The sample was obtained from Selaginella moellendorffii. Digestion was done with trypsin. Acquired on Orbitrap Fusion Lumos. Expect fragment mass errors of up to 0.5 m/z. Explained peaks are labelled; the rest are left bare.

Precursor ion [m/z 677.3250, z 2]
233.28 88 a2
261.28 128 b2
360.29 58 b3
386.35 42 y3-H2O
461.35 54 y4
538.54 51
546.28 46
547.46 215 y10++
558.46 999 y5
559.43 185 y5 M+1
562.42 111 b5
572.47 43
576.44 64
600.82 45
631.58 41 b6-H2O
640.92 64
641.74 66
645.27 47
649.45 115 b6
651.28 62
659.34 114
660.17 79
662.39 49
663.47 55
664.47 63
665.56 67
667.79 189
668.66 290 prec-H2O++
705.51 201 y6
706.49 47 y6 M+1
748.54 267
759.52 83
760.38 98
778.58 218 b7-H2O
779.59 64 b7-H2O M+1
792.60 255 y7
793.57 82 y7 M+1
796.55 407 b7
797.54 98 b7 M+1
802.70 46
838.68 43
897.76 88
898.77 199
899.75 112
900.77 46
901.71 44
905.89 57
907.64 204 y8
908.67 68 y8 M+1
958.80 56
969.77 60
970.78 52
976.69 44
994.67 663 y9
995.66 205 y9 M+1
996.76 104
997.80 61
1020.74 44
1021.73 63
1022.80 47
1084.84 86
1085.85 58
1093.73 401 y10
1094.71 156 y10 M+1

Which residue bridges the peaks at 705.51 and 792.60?
Here the gap is 87.09, a match for serine (S) with its residue mass of 87.03.

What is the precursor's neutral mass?
Evaluating 2 × (m/z − 1.00728) gives 1352.635 Da.

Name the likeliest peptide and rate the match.
FLVSDSFPGNDR
ID confidence: 0.99

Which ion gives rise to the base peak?
Ion y5 is the peak at m/z 558.46: the last 5 residues (PGNDR), charge 1+.

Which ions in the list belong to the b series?
b2, b3, b5, b6 and b7.

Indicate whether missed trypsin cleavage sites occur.
Zero missed sites.

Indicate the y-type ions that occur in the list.
y4, y5, y6, y7, y8, y9 and y10.